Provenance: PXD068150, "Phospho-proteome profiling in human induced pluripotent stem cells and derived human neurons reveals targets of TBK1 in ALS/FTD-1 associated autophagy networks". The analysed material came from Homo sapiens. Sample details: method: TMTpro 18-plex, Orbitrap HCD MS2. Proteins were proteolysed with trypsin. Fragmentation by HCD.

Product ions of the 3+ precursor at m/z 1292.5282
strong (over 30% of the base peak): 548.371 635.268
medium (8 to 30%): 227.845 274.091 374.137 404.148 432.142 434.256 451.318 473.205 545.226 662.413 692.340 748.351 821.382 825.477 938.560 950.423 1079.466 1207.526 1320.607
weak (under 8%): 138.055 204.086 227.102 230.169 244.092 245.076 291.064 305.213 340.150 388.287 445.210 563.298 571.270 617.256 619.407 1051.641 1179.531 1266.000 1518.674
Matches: {"(+304.21)-EEEEEEQIS(+79.97)ES(+79.97)ES(+79.97)EDEENEIIYNPK(+304.21)": 0.85}
Modifications: a TMTpro tag on the N-terminus, phosphorylation on S9, phosphorylation on S11, phosphorylation on S13 and a TMTpro tag on K25; Formula: C140[13C]14H240N31[15N]4O74P3; Explained intensity: 62%; Backbone bonds with an ion: 14 of 24; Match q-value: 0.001; Protein's organism: Homo sapiens; Precursor neutral mass: 3874.563 Da; Order taken from the database: S9-E19
Labelled peaks: int(EN) (244.092); int(ED) (245.076); cleaved tag (305.213); b1 (434.256); y1 (451.318); y2 (548.371); b2 (563.298); y3 (662.413); b3 (692.340); b4 (821.382); y4 (825.477); y5 (938.560); b5 (950.423); y6 (1051.641); b6 (1079.466); a7 (1179.531); b7 (1207.526); b8 (1320.607); b10-H3PO4 (1518.674)